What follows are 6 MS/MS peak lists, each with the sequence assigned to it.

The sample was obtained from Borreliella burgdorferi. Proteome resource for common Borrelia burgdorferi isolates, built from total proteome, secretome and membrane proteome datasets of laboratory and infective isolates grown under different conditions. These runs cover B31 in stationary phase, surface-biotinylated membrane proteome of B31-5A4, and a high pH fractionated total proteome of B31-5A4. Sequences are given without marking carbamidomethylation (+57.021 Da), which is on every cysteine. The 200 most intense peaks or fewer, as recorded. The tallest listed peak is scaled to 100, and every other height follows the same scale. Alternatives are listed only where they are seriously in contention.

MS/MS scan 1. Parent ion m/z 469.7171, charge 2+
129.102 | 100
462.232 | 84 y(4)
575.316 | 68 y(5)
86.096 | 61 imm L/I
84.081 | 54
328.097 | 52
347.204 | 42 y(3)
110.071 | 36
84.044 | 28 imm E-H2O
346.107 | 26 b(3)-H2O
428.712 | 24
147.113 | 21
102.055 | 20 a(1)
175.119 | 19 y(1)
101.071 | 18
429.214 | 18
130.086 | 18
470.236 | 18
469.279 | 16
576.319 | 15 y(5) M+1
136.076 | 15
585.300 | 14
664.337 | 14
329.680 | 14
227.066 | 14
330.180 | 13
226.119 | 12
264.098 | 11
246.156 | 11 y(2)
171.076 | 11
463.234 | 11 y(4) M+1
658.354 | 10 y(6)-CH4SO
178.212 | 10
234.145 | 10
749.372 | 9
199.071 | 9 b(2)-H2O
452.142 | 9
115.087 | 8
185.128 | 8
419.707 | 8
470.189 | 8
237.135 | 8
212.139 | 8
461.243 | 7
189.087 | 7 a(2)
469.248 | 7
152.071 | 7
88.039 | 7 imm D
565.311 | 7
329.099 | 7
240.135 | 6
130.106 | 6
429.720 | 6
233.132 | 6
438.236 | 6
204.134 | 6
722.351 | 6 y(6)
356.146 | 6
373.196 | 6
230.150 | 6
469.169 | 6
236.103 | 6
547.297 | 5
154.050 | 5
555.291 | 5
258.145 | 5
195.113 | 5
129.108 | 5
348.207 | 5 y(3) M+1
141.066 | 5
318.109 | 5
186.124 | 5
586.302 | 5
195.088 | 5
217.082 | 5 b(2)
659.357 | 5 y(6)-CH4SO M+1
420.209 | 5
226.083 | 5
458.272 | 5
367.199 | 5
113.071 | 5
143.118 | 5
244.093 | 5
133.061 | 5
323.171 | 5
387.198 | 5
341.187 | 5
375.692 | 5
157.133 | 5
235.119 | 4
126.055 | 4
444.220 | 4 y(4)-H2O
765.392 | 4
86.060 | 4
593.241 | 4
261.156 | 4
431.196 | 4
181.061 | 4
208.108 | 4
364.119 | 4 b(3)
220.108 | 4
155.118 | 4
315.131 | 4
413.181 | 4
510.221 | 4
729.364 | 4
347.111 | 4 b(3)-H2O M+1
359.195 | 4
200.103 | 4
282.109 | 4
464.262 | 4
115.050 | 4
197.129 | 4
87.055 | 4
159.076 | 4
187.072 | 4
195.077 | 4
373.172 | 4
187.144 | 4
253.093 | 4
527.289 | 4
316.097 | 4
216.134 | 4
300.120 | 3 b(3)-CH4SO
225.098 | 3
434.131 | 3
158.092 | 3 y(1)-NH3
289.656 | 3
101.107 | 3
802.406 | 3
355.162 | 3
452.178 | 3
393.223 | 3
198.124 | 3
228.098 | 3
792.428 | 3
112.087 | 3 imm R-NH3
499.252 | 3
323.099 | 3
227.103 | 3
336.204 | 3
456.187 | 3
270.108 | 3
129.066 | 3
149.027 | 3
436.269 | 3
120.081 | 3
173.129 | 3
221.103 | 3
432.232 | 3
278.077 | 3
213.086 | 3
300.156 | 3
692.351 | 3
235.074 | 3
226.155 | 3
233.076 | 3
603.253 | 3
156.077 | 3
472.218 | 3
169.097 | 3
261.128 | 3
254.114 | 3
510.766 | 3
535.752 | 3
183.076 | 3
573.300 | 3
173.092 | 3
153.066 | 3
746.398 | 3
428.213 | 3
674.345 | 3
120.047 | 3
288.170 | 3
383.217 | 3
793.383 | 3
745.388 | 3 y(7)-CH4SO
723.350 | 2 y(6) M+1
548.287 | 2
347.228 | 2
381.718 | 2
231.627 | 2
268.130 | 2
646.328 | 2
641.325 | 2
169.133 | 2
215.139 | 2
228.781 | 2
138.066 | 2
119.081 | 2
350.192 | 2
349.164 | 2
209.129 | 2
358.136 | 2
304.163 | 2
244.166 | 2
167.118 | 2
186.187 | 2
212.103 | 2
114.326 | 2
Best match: ESM[Oxidation]IDTAR
Match confidence: 99%
Could also be: none in contention

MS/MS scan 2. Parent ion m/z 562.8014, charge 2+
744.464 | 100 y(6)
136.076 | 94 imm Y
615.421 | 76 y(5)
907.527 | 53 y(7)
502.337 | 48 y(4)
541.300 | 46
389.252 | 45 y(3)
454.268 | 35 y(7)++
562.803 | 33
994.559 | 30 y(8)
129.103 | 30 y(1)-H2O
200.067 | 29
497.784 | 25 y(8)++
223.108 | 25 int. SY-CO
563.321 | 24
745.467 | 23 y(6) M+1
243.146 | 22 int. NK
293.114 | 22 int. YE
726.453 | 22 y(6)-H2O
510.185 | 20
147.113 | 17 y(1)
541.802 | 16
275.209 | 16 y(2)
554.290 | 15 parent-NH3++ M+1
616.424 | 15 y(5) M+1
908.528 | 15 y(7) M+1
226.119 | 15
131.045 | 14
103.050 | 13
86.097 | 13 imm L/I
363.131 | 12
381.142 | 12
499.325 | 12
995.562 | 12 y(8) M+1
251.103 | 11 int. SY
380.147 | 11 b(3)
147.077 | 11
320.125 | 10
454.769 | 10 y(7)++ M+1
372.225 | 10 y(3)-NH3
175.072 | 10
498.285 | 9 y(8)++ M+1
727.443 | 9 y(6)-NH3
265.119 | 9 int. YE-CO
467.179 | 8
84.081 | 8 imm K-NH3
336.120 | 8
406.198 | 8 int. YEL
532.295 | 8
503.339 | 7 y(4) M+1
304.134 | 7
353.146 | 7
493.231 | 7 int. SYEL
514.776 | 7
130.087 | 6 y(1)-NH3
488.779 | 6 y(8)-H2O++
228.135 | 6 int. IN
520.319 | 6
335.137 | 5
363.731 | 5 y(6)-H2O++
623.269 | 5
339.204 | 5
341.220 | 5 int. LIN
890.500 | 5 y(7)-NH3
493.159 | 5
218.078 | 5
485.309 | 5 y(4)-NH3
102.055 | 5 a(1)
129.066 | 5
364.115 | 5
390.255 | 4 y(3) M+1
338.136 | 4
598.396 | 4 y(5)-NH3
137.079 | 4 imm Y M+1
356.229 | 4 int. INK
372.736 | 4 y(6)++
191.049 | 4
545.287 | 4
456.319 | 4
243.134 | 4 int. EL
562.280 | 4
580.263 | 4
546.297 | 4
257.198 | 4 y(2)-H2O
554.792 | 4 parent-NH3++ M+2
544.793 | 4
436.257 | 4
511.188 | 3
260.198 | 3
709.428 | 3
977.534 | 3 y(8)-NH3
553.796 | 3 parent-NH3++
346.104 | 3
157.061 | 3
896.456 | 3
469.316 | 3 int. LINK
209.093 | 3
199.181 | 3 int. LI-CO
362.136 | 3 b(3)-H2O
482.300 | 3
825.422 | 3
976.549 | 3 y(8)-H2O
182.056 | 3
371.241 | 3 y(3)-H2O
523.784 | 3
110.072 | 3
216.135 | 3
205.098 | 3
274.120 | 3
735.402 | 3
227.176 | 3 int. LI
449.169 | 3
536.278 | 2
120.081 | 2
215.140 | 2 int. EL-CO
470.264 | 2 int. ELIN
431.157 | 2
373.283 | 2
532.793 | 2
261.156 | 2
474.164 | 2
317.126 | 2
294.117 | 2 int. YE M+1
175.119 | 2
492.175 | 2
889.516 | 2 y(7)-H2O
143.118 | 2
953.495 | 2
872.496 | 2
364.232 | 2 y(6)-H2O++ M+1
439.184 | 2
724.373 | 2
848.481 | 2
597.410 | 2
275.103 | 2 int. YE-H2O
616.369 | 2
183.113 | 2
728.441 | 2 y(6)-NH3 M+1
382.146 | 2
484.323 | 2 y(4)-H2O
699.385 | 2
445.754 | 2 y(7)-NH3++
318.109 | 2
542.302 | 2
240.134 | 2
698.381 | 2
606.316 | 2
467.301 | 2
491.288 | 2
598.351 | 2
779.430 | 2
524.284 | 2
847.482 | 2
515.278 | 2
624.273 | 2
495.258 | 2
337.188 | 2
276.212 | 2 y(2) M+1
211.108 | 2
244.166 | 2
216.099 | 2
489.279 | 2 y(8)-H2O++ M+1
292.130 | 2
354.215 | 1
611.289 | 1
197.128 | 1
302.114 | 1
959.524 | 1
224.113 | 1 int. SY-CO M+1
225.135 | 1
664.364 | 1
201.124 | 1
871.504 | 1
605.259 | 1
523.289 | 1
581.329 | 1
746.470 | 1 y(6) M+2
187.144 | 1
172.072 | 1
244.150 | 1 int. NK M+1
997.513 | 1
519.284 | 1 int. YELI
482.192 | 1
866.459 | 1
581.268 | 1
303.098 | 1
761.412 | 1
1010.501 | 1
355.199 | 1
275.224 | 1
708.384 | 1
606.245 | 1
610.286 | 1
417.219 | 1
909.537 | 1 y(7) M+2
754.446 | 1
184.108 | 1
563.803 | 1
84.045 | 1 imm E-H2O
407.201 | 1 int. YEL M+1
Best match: [Acetyl]-SSYELINKK via the M+1 peak
Match confidence: 90%
Could also be: none in contention

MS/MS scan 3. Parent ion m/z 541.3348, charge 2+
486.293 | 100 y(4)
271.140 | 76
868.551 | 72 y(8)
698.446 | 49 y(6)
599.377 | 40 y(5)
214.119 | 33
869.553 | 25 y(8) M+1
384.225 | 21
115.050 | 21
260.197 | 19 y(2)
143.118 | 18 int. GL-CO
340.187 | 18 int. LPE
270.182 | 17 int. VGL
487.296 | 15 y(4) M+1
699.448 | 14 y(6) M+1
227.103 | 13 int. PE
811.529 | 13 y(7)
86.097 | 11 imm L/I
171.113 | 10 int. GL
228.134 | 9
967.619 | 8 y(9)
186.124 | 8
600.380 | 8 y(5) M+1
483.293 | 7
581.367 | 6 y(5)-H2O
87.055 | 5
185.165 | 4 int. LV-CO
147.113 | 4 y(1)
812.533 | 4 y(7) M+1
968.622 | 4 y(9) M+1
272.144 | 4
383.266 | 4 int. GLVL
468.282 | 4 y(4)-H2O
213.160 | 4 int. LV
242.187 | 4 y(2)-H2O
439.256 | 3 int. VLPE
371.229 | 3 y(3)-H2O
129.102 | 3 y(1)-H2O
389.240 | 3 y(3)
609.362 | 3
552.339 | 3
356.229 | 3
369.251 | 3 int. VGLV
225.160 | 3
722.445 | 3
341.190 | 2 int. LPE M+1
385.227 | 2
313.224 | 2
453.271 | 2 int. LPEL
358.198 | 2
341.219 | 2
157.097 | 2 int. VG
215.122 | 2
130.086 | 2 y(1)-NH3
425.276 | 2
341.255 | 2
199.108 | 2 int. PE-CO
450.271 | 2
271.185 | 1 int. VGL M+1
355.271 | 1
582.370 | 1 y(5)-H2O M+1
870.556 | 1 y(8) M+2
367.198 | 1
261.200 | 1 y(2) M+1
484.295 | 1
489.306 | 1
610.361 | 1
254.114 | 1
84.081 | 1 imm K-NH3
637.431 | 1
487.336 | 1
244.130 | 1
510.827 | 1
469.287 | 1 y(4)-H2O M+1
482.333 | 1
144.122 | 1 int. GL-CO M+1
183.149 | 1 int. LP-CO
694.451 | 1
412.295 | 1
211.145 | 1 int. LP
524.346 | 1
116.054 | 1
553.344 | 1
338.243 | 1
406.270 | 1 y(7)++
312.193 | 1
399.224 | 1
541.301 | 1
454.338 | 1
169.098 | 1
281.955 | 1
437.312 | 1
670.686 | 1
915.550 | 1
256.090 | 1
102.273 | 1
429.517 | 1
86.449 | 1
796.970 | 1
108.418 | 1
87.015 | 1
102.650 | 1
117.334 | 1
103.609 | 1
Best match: [Acetyl]-AVGLVLPELK via the M+1 peak
Match confidence: 90%
Could also be: none in contention

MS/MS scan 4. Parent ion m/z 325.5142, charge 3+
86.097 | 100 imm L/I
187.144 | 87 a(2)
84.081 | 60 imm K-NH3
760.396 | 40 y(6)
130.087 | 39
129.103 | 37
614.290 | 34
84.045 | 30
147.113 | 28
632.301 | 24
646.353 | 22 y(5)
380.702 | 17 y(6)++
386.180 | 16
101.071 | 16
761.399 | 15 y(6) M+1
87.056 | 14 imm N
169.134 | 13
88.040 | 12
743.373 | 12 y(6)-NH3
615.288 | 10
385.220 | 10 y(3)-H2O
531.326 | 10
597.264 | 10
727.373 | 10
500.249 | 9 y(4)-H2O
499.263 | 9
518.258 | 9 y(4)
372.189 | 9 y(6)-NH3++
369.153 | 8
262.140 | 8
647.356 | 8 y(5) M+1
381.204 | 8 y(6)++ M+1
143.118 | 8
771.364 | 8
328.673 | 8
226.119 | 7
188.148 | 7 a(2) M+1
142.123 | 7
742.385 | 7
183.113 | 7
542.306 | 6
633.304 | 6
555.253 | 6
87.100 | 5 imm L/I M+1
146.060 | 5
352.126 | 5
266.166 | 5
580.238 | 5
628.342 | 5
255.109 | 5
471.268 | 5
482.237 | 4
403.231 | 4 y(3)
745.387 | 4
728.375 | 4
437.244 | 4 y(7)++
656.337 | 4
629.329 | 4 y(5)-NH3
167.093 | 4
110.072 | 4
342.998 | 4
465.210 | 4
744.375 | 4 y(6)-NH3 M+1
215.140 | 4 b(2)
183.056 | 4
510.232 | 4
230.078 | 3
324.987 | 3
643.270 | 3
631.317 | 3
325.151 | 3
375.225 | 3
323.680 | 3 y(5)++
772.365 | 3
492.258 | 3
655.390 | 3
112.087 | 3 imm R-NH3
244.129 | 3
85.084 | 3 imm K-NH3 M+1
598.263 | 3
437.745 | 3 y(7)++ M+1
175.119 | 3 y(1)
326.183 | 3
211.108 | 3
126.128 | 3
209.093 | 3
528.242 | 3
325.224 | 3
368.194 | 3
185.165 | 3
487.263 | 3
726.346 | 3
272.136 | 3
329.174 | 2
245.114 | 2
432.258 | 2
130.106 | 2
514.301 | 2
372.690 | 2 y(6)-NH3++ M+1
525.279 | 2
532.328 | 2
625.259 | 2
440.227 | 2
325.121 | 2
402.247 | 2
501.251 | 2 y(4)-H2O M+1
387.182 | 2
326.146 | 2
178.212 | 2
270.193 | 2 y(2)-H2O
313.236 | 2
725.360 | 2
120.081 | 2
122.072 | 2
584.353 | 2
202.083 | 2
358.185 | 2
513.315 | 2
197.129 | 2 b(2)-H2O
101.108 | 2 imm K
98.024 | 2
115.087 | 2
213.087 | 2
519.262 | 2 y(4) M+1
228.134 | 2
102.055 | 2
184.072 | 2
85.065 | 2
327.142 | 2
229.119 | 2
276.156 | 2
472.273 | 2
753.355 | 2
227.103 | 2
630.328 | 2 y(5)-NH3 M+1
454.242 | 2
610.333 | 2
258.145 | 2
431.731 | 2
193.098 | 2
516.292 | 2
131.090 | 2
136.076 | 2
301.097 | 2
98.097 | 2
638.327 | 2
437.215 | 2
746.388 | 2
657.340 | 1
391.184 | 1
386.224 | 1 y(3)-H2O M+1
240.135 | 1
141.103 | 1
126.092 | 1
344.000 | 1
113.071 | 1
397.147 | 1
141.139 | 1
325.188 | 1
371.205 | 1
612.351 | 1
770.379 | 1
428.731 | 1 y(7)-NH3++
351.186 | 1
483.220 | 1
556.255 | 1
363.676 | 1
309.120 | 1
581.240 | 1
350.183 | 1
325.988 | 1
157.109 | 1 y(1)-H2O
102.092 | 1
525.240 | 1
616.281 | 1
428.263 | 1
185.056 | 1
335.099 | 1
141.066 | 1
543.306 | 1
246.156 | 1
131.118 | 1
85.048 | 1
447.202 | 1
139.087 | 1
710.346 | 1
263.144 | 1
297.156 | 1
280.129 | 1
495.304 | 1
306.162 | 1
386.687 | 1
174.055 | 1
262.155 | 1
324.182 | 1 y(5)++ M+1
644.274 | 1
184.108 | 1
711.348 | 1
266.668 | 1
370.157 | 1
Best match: TINKN[Deamidated]N[Deamidated]IR
Match confidence: 98%
Could also be: none in contention

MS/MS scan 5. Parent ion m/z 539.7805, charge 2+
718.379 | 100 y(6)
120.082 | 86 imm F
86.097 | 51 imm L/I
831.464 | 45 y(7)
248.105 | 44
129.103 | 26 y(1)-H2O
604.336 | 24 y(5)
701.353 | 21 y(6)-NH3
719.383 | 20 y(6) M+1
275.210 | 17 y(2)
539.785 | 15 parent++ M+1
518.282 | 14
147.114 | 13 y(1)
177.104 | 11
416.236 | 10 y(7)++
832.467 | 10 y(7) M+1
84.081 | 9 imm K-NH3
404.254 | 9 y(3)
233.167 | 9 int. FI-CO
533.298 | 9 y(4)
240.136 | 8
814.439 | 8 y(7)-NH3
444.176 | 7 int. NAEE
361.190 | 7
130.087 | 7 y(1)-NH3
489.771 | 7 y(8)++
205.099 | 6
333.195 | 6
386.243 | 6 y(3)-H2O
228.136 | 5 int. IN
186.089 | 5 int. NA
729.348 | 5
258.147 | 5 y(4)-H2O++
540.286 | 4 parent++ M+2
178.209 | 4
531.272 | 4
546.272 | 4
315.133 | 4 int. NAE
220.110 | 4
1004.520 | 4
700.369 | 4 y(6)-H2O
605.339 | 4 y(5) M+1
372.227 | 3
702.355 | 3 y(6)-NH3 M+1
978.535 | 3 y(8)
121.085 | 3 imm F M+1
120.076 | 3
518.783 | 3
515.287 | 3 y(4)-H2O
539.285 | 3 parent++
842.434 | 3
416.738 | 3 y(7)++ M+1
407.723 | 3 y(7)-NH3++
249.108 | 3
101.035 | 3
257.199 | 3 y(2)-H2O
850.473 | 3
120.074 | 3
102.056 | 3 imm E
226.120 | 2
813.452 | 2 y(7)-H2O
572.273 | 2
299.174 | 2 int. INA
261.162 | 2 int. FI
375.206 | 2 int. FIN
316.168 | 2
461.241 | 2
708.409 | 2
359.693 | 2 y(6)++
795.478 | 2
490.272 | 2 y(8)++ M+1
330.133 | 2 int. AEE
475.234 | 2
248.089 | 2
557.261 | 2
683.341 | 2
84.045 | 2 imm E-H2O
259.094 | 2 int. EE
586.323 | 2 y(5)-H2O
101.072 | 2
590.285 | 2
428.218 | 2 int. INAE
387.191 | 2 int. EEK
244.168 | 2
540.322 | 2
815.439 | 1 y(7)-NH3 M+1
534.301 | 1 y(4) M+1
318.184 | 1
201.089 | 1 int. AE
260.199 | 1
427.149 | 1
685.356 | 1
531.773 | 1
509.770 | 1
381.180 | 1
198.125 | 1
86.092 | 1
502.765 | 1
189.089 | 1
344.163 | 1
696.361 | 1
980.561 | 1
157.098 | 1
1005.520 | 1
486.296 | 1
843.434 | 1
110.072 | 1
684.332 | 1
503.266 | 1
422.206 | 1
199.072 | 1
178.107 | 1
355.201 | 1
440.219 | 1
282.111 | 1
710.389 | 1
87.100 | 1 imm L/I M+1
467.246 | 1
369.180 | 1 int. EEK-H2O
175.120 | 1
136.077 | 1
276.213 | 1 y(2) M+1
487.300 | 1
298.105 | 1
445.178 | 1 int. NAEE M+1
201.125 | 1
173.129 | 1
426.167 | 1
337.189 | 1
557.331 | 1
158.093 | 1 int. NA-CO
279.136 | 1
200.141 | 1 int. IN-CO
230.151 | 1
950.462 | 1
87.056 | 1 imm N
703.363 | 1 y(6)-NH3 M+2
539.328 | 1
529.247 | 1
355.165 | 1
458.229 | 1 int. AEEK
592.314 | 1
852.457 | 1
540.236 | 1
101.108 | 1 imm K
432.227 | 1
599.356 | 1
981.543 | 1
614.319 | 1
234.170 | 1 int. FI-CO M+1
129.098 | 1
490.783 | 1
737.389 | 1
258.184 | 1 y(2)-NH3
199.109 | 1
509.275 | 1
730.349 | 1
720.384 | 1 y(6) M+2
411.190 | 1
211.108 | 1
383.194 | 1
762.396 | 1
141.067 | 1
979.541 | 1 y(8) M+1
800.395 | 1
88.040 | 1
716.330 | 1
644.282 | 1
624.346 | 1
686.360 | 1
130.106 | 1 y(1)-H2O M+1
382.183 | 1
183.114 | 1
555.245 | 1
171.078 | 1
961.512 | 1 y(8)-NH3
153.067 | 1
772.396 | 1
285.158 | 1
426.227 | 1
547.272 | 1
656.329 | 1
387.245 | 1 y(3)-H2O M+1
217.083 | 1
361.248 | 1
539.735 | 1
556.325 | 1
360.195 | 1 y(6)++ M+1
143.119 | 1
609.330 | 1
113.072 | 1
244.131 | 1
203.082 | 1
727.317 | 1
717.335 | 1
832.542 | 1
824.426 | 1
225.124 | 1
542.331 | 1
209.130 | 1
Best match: [Acetyl]-GFINAEEKK via the M+1 peak
Match confidence: 99%
Could also be: none in contention

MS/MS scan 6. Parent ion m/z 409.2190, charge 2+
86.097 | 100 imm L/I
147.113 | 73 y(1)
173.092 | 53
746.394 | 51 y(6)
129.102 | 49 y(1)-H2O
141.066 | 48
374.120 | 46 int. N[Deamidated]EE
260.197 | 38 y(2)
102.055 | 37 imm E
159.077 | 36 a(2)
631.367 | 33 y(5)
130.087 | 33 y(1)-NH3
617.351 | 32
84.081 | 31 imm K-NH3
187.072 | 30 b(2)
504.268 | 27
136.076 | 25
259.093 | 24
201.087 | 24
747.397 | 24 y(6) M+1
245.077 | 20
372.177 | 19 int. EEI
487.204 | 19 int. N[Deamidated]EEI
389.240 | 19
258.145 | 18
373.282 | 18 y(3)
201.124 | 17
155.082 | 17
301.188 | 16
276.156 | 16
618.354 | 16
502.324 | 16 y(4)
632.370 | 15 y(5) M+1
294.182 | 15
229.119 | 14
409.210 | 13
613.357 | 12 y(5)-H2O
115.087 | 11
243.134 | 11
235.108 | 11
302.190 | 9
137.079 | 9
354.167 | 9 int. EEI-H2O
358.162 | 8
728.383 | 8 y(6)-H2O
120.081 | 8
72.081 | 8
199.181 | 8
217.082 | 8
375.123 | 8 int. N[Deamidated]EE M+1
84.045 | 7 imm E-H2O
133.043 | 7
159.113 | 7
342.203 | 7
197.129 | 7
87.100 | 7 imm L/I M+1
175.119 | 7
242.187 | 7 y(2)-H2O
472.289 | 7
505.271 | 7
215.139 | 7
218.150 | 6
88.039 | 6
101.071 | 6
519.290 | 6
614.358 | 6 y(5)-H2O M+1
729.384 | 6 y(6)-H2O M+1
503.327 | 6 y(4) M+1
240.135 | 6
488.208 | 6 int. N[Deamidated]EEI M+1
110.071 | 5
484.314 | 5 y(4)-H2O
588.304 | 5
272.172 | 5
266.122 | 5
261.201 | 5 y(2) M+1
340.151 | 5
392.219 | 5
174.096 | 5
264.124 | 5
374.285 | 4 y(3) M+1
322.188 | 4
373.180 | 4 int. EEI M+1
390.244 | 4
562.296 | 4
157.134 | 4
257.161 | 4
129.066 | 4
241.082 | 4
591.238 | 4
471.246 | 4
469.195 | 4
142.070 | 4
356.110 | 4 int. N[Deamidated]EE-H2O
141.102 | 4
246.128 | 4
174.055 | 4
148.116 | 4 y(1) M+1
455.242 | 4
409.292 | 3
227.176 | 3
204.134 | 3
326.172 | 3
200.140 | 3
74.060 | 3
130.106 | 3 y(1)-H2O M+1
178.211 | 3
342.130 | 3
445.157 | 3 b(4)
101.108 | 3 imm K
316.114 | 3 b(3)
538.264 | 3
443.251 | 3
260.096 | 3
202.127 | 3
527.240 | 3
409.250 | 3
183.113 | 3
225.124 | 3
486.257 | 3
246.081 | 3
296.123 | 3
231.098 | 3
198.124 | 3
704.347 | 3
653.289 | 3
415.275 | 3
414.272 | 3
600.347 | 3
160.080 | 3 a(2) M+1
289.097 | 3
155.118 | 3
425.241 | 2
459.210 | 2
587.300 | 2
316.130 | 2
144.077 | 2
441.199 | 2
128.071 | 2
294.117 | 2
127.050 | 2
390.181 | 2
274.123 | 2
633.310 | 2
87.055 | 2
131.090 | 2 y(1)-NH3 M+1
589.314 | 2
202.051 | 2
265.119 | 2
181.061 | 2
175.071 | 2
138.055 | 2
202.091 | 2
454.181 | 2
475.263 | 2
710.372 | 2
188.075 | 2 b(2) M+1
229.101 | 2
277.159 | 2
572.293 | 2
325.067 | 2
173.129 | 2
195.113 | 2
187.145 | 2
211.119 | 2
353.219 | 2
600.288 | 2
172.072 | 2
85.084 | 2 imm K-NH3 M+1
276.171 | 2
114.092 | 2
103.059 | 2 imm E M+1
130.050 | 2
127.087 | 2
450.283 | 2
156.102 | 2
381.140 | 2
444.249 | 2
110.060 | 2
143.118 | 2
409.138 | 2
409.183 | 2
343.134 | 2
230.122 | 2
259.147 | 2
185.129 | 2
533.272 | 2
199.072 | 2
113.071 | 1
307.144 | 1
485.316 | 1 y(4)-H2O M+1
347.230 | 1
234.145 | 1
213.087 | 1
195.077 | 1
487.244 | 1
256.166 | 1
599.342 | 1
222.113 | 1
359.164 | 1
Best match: AN[Deamidated]EEILK
Match confidence: 99%
Could also be: none in contention